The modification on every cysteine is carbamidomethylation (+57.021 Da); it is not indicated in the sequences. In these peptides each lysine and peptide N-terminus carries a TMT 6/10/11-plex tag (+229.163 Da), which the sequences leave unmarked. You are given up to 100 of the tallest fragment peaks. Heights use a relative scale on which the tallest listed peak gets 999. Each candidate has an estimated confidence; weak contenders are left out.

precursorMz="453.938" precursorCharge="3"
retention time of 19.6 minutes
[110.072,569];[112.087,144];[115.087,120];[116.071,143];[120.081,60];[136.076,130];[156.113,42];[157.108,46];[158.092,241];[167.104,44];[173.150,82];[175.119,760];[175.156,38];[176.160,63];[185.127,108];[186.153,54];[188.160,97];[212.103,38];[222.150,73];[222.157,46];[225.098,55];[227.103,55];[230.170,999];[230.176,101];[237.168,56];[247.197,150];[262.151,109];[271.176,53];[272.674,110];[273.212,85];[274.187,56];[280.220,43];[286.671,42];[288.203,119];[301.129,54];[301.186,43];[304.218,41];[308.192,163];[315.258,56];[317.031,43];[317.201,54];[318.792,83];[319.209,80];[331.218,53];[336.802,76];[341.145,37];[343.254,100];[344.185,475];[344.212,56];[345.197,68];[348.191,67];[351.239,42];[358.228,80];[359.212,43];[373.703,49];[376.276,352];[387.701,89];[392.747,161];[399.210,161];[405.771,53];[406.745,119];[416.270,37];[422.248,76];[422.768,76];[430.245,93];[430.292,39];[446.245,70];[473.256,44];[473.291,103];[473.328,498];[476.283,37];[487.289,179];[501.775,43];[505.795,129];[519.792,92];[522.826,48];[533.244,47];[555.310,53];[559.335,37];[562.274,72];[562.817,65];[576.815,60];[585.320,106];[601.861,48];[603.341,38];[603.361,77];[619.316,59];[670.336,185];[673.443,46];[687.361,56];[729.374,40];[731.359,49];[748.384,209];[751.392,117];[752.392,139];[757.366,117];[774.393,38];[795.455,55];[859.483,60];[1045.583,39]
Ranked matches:
1) GREDSLPK - high, 99%
Formula: C53[13C]8H104N14[15N]2O18
Source protein: Nuclear receptor corepressor 2 (NCOR2, Q9Y618)
Protein's organism: Homo sapiens
Neutral mass: 1358.792 Da
Order not fixed by the main ion series: G1-R2
Fragment matches:
y1: 376.28
y2: 473.33
y2(2+): 237.17
y4: 673.44
b2(2+): 222.15
b3(2+): 286.67
b4: 687.36
b4(2+): 344.19
b5: 774.39
b5(2+): 387.70
b3-NH3: 555.31
b4-NH3: 670.34
b5-NH3: 757.37
Imm-R-NH3: 112.09
tag ion: 230.17

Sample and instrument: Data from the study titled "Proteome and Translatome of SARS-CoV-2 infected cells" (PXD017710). Sample organism: Homo sapiens. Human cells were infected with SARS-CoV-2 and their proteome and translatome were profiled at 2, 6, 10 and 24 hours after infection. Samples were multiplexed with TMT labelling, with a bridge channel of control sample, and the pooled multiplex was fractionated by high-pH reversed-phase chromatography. Recorded for this sample: run type: fraction series; material: cells; fraction: 3. Proteins were digested with trypsin. Acquisition details: instrument Q Exactive HF, fragmentation HCD.